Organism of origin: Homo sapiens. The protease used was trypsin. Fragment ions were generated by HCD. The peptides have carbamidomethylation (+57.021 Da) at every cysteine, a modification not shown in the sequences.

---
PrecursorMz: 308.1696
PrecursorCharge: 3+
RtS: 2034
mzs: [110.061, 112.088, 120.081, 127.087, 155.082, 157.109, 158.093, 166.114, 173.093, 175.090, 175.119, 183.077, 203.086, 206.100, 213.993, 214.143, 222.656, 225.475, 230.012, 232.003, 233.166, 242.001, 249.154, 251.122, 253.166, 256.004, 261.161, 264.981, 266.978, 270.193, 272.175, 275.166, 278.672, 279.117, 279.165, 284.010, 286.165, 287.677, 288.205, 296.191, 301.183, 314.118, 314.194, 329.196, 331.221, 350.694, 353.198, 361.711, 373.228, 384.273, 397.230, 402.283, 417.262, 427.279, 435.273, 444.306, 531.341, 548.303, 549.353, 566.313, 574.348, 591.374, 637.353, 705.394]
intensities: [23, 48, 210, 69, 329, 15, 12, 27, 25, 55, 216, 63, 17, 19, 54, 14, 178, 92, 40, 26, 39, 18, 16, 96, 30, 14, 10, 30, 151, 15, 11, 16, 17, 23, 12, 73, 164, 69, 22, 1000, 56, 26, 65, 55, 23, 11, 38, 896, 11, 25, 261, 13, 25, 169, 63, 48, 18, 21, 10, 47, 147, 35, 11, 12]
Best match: EAMFLRR (confidence 99%)
Chemical formula: C40H67N13O10S | Monoisotopic mass: 921.4855 Da | Precursor mass error: +1.6 ppm | Matched intensity: 72% | Protein match: RNA-binding protein 42 (RBM42, Q9BTD8) | Organism: Homo sapiens | Order taken from the database: none
Peak annotations: 112.088 [R-NH3 immonium]; 120.081 [F immonium]; 157.109 [y1-H2O+]; 158.093 [y1-NH3+]; 166.114 [y2++]; 173.093 [a2+]; 175.090 [internal AM-CO]; 175.119 [y1+]; 183.077 [b2-H2O+]; 203.086 [internal AM]; 214.143 [y3-NH3++]; 222.656 [y3++]; 233.166 [internal FL-CO]; 251.122 [internal MF-CO]; 261.161 [internal FL]; 270.193 [internal LR]; 279.117 [internal MF]; 287.677 [y4-NH3++]; 296.191 [y4++]; 314.118 [b3-H2O+]; 314.194 [y2-NH3+]; 331.221 [y2+]; 353.198 [y5-NH3++]; 361.711 [y5++]; 397.230 [y6++]; 417.262 [internal FLR]; 427.279 [y3-NH3+]; 444.306 [y3+]; 548.303 [internal MFLR]; 574.348 [y4-NH3+]; 591.374 [y4+]; 705.394 [y5-NH3+]